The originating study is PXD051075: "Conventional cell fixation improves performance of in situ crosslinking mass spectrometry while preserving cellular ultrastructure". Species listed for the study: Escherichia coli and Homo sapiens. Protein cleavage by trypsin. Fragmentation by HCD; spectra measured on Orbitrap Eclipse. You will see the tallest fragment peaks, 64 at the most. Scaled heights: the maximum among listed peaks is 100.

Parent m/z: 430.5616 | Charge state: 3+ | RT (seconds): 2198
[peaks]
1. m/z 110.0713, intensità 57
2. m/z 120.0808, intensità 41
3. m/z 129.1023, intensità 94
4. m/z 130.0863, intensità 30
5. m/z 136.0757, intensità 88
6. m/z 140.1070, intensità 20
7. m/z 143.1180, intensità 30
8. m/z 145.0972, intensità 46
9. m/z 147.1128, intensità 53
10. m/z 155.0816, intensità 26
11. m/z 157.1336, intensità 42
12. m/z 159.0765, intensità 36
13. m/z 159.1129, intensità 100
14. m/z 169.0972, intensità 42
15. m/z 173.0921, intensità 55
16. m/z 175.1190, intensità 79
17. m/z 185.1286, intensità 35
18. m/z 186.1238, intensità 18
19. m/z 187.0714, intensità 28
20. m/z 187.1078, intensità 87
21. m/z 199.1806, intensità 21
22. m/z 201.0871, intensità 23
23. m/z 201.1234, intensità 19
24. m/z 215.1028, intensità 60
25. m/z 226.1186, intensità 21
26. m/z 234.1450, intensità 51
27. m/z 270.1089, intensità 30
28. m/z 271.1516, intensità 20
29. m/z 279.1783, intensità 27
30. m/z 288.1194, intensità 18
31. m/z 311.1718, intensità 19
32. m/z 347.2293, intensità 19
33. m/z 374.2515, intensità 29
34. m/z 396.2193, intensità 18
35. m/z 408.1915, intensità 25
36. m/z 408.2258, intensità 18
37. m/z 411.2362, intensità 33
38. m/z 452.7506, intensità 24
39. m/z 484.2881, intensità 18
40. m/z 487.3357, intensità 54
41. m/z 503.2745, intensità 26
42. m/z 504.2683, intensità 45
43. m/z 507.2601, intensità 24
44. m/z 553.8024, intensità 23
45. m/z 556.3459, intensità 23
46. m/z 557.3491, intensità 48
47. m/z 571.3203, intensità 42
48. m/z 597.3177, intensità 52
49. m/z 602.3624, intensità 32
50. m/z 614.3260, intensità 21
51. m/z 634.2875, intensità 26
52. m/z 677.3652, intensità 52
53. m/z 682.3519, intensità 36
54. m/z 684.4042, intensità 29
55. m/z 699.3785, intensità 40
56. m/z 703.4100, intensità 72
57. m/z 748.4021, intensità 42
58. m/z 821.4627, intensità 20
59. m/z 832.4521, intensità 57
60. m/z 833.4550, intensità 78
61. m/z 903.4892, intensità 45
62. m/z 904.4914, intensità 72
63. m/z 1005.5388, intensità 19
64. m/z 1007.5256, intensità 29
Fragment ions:
y(1) +R 175.12
y(3) +AK 374.25
y(4) +L 487.34
y(5) +D 602.36
y(6) +T 703.41
y(7) +E 832.45
y(8) +A 903.49
b(2) +VD 215.10
a(2) 187.11
internal DAT-H2O 270.11
internal DAT 288.12
Possible sequences:
#1 VDATAETDLAKR, probability 0.99
Molecular formula: C53H92N16O21; Calculated monoisotopic mass: 1288.6623 Da; Precursor mass error: +0.5 ppm; Matched intensity: 23%; Backbone bonds with an ion: 8 of 11; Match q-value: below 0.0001; Source protein: Protein disulfide-isomerase A4 (PDIA4, P13667); Protein positions: 235-246; Protein's organism: Homo sapiens; Observed mass: 1288.663 Da; Residues whose order the peaks leave open: V1-D2, A3-T4, A10-K11